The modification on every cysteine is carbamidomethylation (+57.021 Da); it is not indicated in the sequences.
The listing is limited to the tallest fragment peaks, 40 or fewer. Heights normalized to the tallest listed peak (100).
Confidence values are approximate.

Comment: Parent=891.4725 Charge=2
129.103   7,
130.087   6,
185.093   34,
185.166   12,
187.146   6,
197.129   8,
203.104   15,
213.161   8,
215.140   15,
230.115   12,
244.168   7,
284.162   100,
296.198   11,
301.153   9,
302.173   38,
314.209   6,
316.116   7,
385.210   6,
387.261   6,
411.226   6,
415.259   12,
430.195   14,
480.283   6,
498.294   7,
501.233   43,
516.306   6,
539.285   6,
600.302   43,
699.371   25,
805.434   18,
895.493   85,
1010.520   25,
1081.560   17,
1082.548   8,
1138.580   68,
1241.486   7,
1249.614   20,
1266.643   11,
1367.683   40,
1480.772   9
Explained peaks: 129.103 [y1-H2O]; 130.087 [y1-NH3]; 185.093 [b2-H2O]; 185.166 [int VI-CO]; 187.146 [int IT-CO]; 197.129 [int PV]; 203.104 [b2]; 213.161 [int VI]; 215.140 [int IT]; 230.115 [int TQ]; 284.162 [b3-H2O]; 296.198 [int PVV]; 301.153 [y3]; 302.173 [b3]; 314.209 [int TVI]; 387.261 [a4]; 411.226 [int DPVV]; 415.259 [b4]; 430.195 [y4]; 498.294 [b5-H2O]; 501.233 [y5]; 516.306 [b5]; 600.302 [y6]; 699.371 [y7]; 895.493 [y9]; 1010.520 [y10]; 1081.560 [y11]; 1138.580 [y12]; 1249.614 [y13-NH3]; 1266.643 [y13]; 1367.683 [y14]; 1480.772 [y15]
Proposed peptides:
* TTVITQGADPVVVAED(-18.01)GK - 80%
* TTVITQGADPVVVAE(-18.01)DGK - 10%
The doubt is over which residue is modified.
Precursor neutral mass: 1780.930 Da

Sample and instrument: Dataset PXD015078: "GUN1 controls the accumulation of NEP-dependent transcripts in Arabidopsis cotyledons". Sample: Arabidopsis thaliana. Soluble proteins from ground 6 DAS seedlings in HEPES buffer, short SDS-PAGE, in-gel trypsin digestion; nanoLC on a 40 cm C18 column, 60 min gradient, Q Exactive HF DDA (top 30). Recorded for this sample: strain: Col-0; genotype: wild type; material: seedlings (cotyledons); treatment: none (no lincomycin); time: 6 days after sowing; extract: soluble protein fraction. Peptides were generated by digestion with trypsin.